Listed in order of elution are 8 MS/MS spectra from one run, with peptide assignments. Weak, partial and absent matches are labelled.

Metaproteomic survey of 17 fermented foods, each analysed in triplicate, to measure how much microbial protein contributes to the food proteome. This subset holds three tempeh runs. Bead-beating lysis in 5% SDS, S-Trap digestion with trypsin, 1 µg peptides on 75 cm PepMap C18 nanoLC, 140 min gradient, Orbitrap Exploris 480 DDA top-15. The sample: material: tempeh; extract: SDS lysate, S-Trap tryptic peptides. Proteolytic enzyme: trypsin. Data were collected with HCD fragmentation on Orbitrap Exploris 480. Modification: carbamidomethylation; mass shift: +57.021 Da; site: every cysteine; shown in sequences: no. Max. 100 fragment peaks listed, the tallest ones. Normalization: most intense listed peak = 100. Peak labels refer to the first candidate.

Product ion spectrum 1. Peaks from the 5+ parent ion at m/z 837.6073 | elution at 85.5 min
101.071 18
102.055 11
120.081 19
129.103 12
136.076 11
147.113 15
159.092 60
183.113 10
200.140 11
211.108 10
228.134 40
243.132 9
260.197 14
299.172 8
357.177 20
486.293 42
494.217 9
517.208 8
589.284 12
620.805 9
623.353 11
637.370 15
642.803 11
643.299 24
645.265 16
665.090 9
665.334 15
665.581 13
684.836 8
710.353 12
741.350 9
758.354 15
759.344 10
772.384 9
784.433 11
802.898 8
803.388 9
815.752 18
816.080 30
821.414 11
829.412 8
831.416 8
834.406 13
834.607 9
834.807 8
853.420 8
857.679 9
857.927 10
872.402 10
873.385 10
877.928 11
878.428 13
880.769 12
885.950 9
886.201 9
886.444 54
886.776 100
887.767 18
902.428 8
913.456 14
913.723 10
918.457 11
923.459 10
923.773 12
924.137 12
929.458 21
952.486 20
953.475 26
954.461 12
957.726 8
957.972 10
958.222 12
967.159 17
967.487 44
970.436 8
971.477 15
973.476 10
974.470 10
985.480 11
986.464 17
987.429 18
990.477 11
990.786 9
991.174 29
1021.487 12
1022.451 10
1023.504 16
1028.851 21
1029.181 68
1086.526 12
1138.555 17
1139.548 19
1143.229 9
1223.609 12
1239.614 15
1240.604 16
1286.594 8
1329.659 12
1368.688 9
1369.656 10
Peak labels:
ion	m/z
immonium Q	101.071
immonium E	102.055
y1-H2O	129.103
y1	147.113
immonium W	159.092
a2	200.140
b2-NH3	211.108
b2	228.134
y2	260.197
internal-LNA	299.172
b3	357.177
y4	486.293
b4	517.208
y10 2+	620.805
y5	623.353
b5	645.265
y11 2+	684.836
b6	758.354
y21 3+	816.080
y7-NH3	821.414
b7	872.402
y23 3+	886.776
y8	953.475
y17-NH3 2+	954.461
y25 3+	967.487
y26 3+	991.174
y27 3+	1029.181
y9	1139.548
y21 2+	1223.609
y10	1240.604
b23-H2O 2+	1286.594
y23 2+	1329.659
y11	1368.688
Best hit: LNECQLNNLNALEPDHRVESEGGLIQTWN[+0.9840]SQHPELK
P(correct): 50%
Could also be: LNECQLNNLNALEPDHRVESEGGLIQTWNSQ[+0.9840]HPELK (prob. 30%); LNECQLNNLNALEPDHRVESEGGLIQ[+0.9840]TWNSQHPELK (prob. 5%)
Localization is not certain.

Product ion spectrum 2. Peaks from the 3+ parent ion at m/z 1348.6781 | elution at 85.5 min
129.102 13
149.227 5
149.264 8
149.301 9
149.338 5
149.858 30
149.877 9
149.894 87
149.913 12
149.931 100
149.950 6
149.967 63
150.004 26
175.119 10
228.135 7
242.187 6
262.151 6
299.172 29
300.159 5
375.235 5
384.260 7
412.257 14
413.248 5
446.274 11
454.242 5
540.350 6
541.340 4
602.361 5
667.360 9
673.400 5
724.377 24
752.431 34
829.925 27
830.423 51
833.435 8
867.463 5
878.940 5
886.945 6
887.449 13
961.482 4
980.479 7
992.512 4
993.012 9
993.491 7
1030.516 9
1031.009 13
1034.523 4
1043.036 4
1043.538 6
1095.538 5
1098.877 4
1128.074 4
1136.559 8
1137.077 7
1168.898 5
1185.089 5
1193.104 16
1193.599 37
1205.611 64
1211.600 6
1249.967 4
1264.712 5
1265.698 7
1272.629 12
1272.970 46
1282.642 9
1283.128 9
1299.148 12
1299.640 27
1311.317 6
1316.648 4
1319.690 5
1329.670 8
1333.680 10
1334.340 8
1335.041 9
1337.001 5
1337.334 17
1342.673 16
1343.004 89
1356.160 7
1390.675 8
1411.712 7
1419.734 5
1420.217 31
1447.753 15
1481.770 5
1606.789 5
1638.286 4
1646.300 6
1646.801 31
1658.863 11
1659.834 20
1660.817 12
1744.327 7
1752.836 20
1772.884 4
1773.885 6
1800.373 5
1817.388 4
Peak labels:
ion	m/z
y1	175.119
b2	228.135
internal-LK	242.187
y2	262.151
b3	299.172
y3	375.235
a4	384.260
b4	412.257
y4	446.274
b5	540.350
y6	602.361
y12 2+	667.360
y7	673.400
y13 2+	724.377
b7	752.431
y15 2+	830.423
y8	833.435
y16-NH3 2+	878.940
y16 2+	887.449
y9	961.482
y17 2+	980.479
b18 2+	992.512
b18 2+ M+1	993.012
y18 2+	1031.009
b19-NH3 2+	1034.523
b19 2+	1043.036
b19 2+ M+1	1043.538
y19 2+	1095.538
b21 2+	1193.104
b21 2+ M+1	1193.599
y11	1205.611
b11	1264.712
y34 3+	1272.970
y23 2+	1282.642
b23 2+	1299.148
b23 2+ M+1	1299.640
precursor-H2O 3+	1342.673
precursor-NH3 3+	1343.004
b24 2+	1356.160
y25 2+	1390.675
b25-NH3 2+	1411.712
b25 2+	1420.217
y13	1447.753
y29-NH3 2+	1638.286
y29 2+	1646.801
y15	1659.834
y31-NH3 2+	1744.327
y31 2+	1752.836
y16	1773.885
Best hit: LNALKPDNRIESEGGFIETWNPN[+0.9840]NKPFQCAGVALSR
P(correct): 95%
Could also be: nothing close
Mods: deamidation on N23; Molecular formula: C177H275N51O56S; Calculated monoisotopic mass: 4042.9959 Da; Error: +4.1 ppm; Share of listed intensity explained: 55%

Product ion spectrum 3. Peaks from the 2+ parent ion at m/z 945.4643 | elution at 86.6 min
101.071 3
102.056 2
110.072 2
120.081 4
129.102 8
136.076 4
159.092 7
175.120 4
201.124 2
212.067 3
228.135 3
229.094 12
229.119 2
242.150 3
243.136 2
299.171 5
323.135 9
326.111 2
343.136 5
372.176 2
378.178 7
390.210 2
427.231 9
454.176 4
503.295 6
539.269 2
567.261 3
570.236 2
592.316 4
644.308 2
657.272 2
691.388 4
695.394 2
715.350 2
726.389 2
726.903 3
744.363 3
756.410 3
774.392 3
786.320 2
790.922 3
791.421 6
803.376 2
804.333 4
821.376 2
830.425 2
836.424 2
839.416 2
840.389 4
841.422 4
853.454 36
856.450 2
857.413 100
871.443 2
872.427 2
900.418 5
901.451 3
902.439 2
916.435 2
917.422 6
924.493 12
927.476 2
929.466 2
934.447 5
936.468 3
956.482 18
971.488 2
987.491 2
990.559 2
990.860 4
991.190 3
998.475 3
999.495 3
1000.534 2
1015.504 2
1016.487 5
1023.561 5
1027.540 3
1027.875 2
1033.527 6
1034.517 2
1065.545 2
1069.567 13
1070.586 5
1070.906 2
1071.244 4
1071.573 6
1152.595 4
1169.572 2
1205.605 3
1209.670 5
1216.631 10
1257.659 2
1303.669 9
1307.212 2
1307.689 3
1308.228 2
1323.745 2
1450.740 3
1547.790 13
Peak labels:
ion	m/z
immonium Q	101.071
immonium E	102.056
immonium F	120.081
y1	175.120
b2-NH3	212.067
b2	229.094
b3-NH3	326.111
b3	343.136
y3	390.210
b5-NH3	570.236
internal-PFSFL	592.316
internal-PFSFLV	691.388
y6	744.363
y13 2+	774.392
b7-NH3	804.333
y7-NH3	840.389
y7	857.413
b8-H2O	916.435
b8-NH3	917.422
b8	934.447
y8	956.482
b9-H2O	1015.504
b9-NH3	1016.487
y9	1069.567
y10	1216.631
y11	1303.669
y12	1450.740
y13	1547.790
Best hit: NNNPFSFLVP[+15.9949]PQESQR
P(correct): 70%
Could also be: none of these (prob. 30%)

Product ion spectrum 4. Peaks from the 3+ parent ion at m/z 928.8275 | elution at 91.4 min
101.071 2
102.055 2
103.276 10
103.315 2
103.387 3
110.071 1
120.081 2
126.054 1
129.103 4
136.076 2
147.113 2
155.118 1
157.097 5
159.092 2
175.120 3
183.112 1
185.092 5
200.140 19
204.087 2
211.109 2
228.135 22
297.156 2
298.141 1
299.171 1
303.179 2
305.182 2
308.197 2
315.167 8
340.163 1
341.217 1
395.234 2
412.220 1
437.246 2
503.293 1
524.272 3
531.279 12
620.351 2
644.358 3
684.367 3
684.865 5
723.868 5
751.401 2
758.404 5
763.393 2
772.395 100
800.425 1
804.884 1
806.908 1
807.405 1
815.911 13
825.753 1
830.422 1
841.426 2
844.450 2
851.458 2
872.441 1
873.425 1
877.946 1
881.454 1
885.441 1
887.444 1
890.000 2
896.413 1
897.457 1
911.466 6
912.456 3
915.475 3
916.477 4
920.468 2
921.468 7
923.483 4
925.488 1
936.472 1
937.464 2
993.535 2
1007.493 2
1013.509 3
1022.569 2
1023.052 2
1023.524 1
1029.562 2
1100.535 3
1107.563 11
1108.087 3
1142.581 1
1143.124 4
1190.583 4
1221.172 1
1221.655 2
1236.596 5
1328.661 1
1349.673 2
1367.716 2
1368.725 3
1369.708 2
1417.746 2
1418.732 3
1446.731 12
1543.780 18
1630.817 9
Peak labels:
ion	m/z
immonium Q	101.071
immonium H	110.071
immonium F	120.081
y1	175.120
y2	303.179
y5	620.351
y12 2+	684.367
y12 2+ M+1	684.865
y7	844.450
y8-H2O	897.457
y8	915.475
y17-NH3 2+	916.477
b10	936.472
y18 2+	993.535
b11	1007.493
y12	1367.716
y12 M+1	1368.725
b15	1417.746
Best hit: N[+0.9840]TQGVAGLGHAPISLPNQLASHFGLQR
P(correct): 20%
Could also be: NTQ[+0.9840]GVAGLGHAPISLPNQLASHFGLQR (prob. 5%); NTQGVAGLGHAPISLPN[+0.9840]QLASHFGLQR (prob. 5%); none of these (prob. 70%)
Localization is not certain.

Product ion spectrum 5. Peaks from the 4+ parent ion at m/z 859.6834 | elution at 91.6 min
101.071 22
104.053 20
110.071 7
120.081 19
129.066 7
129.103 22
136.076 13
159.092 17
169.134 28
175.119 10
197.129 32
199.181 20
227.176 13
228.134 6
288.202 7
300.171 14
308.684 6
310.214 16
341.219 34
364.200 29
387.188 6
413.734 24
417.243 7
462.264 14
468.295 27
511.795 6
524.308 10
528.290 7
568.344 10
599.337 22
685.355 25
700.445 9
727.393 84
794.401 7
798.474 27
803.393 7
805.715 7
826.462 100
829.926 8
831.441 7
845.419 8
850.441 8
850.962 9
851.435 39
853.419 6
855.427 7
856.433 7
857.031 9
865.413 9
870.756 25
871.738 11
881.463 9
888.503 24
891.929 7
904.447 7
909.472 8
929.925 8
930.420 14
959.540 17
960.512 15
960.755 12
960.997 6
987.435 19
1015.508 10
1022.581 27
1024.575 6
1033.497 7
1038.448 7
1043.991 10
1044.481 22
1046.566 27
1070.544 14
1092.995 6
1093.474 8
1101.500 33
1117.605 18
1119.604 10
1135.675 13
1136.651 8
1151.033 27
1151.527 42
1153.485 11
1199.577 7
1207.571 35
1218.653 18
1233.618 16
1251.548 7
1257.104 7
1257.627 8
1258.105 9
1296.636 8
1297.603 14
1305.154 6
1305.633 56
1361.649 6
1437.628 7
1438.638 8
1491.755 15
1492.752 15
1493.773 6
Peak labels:
ion	m/z
immonium Q	101.071
immonium M	104.053
immonium H	110.071
y1-H2O	129.103
immonium Y	136.076
immonium W	159.092
internal-VP-CO	169.134
internal-VP	197.129
internal-QV	228.134
b5 2+	300.171
internal-PVL	310.214
b6 2+	364.200
b7 2+	413.734
b8 2+	462.264
b4	468.295
b9 2+	511.795
internal-PVLVD	524.308
b10 2+	568.344
b5	599.337
b6	727.393
a7	798.474
b7	826.462
precursor-NH3 4+	855.427
y22 3+	870.756
y15 2+	929.925
y15 2+ M+1	930.420
y16 2+	987.435
b9	1022.581
y8	1038.448
y17 2+	1043.991
y18-NH3 2+	1092.995
y18 2+	1101.500
b10	1135.675
y19 2+	1151.033
y19 2+ M+1	1151.527
y20 2+	1207.571
y10	1251.548
y21 2+	1257.104
y22-H2O 2+	1296.636
y22 2+	1305.633
y11	1437.628
y11 M+1	1438.638
Best hit: RTPLMQVPVLVDLN[+0.9840]GNHLWVNCEQHYSSK
P(correct): 85%
Could also be: RTPLMQVPVLVDLNGN[+0.9840]HLWVNCEQHYSSK (prob. 10%)
Localization is not certain.
Mods: deamidation on N14; Molecular formula: C151H235N43O45S2; Calculated monoisotopic mass: 3434.6864 Da; Error: +5.3 ppm; Share of listed intensity explained: 57%

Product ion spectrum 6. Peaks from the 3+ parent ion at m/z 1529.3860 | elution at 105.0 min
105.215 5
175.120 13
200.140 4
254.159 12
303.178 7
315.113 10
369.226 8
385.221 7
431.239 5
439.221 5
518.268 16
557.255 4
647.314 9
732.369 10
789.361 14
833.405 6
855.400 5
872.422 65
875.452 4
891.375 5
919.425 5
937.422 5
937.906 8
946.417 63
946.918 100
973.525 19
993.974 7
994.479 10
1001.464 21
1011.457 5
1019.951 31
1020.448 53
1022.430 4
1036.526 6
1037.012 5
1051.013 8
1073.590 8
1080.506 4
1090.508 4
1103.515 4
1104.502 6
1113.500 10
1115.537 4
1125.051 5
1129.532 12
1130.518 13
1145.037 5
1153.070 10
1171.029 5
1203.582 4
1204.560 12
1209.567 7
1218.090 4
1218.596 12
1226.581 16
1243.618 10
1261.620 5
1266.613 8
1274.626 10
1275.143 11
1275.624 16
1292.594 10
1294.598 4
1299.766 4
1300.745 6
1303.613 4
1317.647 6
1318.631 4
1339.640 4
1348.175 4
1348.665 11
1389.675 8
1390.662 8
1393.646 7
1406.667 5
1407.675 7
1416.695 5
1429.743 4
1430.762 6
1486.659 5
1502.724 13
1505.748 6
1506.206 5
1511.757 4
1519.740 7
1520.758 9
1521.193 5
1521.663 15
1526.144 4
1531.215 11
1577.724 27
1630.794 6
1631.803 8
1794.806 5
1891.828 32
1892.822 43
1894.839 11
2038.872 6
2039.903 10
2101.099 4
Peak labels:
ion	m/z
y1	175.120
b2	254.159
y2	303.178
internal-PGC	315.113
y3	431.239
y4	518.268
b10 2+	557.255
y5	647.314
y13 2+	789.361
y7-NH3	855.400
y7	872.422
y16-H2O 2+	937.422
y16-NH3 2+	937.906
y16 2+	946.417
y16 2+ M+1	946.918
b18 2+	993.974
b18 2+ M+1	994.479
y8	1001.464
y17 2+	1019.951
y17 2+ M+1	1020.448
b10	1113.500
b20-NH3 2+	1115.537
y9	1129.532
b11-NH3	1209.567
b22 2+	1218.090
b11	1226.581
b23 2+	1274.626
y10	1292.594
b24-NH3 2+	1339.640
b24 2+	1348.175
b24 2+ M+1	1348.665
y11	1393.646
b26-NH3 2+	1416.695
b13	1502.724
y13	1577.724
b14	1630.794
b14 M+1	1631.803
y15	1794.806
y16	1891.828
y16 M+1	1892.822
y17	2038.872
Best hit: RPSYTN[-17.0265]GPQEIYIQQGNGIFGMIFPGCPSTYQEPQESQQR
P(correct): 55%
Could also be: RPSYTNGPQEIYIQ[-17.0265]QGNGIFGMIFPGCPSTYQEPQESQQR (prob. 5%); none of these (prob. 40%)
Localization is not certain.

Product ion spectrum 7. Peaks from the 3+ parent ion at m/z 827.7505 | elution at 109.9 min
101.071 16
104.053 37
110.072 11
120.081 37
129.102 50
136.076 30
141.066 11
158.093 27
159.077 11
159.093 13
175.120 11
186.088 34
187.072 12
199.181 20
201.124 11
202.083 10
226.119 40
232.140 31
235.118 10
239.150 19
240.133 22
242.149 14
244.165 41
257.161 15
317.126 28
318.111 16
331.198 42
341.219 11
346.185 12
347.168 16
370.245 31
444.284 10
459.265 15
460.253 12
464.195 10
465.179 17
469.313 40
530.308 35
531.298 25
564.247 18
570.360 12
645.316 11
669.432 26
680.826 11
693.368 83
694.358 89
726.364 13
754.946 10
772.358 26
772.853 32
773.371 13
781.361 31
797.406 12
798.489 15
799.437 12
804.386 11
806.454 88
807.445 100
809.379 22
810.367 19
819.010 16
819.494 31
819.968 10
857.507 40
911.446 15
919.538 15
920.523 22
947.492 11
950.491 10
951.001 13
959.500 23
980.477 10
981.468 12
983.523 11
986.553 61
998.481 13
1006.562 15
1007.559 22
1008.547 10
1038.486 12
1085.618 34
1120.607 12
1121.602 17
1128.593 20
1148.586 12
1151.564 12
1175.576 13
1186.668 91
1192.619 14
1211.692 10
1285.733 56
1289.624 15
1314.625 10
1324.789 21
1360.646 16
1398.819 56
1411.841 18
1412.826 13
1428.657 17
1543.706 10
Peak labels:
ion	m/z
immonium M	104.053
immonium H	110.072
immonium F	120.081
immonium Y	136.076
y1-NH3	158.093
a2	159.077
y1	175.120
b2	187.072
y2	232.140
b3	318.111
y3	347.168
y4	460.253
b4	465.179
y5	531.298
b5	564.247
y12-NH3 2+	645.316
b12 2+	680.826
y6	694.358
internal-PHYTLN	726.364
b14-H2O 2+	772.358
b14-NH3 2+	772.853
b14 2+	781.361
y7	807.445
y8	920.523
y17-H2O 2+	950.491
y17-NH3 2+	951.001
y17 2+	959.500
y9	1007.559
y10	1121.602
b10	1175.576
y11	1192.619
b11	1289.624
b12	1360.646
b14-H2O	1543.706
Best hit: N[+0.9840]AMFVPHYTLNANSIIYALN[+0.9840]GR
P(correct): 90%
Could also be: nothing close
Mods: deamidation on N1 and deamidation on N20; Molecular formula: C112H169N29O33S; Calculated monoisotopic mass: 2480.2158 Da; Error: +5.6 ppm; Share of listed intensity explained: 34%

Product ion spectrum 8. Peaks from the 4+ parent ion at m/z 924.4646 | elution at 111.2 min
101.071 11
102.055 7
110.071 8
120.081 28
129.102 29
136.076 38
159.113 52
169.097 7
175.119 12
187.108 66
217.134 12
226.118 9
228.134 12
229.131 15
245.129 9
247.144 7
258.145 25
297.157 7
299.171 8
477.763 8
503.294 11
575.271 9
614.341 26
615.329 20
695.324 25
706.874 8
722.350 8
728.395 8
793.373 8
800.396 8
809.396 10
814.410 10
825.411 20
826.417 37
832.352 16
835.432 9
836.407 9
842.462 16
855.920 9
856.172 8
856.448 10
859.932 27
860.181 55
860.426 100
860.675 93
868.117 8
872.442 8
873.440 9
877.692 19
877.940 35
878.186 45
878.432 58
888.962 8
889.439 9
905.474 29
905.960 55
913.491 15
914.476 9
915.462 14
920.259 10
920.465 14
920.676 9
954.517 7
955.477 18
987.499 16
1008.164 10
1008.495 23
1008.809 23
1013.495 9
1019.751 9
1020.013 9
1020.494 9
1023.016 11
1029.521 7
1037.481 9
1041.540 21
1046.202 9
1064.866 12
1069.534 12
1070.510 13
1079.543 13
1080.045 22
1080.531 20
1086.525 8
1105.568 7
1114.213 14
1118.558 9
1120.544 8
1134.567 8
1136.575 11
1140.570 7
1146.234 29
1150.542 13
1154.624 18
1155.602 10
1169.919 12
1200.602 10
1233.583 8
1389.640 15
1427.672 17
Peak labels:
ion	m/z
immonium F	120.081
immonium Y	136.076
a2	159.113
b2-H2O	169.097
y1	175.119
b2	187.108
b3	258.145
internal-INA	299.171
y8 2+	477.763
y5	614.341
y12 2+	706.874
y7-NH3	809.396
b15 2+	825.411
y7	826.417
y30 4+	859.932
y30 4+ M+1	860.181
y30 4+ M+2	860.426
y30 4+ M+3	860.675
y31 4+	877.692
y31 4+ M+1	877.940
y31 4+ M+2	878.186
y31 4+ M+3	878.432
y16 2+	905.960
y8	954.517
y17 2+	987.499
y26 3+	1008.164
y26 3+ M+1	1008.495
y18 2+	1023.016
y28 3+	1064.866
y9	1069.534
y19 2+	1080.045
y20 2+	1136.575
y30 3+	1146.234
y31 3+	1169.919
y10	1200.602
Best hit: SVAPFGLCFNSNKINAYPSVDLVMDKPN[+0.9840]GPVWR with an M+1 precursor
P(correct): 90%
Could also be: nothing close
Mods: deamidation on N28; Molecular formula: C167H253N43O48S2; Calculated monoisotopic mass: 3692.8120 Da; Share of listed intensity explained: 57%